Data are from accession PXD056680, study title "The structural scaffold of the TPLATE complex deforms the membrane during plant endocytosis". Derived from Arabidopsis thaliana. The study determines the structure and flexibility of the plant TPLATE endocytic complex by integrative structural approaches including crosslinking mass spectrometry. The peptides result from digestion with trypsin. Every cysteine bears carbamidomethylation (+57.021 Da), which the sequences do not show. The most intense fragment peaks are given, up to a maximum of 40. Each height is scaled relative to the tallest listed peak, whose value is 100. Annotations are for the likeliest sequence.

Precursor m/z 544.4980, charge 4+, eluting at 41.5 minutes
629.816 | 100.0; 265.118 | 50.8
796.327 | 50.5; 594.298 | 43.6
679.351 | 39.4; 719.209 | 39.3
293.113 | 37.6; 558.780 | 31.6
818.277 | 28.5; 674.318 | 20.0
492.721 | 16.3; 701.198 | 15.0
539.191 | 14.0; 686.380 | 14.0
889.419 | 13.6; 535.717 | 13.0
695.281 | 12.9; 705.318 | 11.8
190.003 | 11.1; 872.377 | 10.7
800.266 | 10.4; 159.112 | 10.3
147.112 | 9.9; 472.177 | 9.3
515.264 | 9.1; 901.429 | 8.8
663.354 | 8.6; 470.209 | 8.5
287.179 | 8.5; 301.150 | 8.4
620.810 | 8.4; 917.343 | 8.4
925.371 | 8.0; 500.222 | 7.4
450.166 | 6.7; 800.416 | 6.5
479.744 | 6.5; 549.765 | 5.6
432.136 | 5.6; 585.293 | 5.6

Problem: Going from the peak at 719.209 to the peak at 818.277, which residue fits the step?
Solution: With a residue mass of 99.068, valine (V) matches the gap of 99.068.

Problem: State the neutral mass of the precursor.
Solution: It comes to 2173.963 Da, via (m/z − 1.00728) × 4.

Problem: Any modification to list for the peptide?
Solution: No modifications to list.

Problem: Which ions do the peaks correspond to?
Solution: 147.112 -> y1, 663.354 -> y5, 800.416 -> y6, 479.744 -> y8(2+), 515.264 -> y9(2+), 558.780 -> y10(2+), 594.298 -> y11(2+), 629.816 -> y12(2+), 679.351 -> y13(2+), 432.136 -> b5, 719.209 -> b8, 818.277 -> b9, 917.343 -> b10, 585.293 -> y11-18(2+), 620.810 -> y12-18(2+), 701.198 -> b8-18, 800.266 -> b9-18, 301.150 -> internal AASA

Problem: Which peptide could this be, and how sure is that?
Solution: SGGDDDGDVVAASASAHHEHIK (0.99)

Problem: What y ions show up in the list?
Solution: y1, y5, y6, y8, y9, y10, y11, y12 and y13.

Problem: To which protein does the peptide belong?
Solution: Universal stress protein PHOS32 (PHOS32, Q8VYN9), residues 219 to 240 (not unique: other genes encoding it, 1).

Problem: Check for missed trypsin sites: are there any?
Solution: Missed sites: 0.

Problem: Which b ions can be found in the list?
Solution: b5, b8, b9 and b10.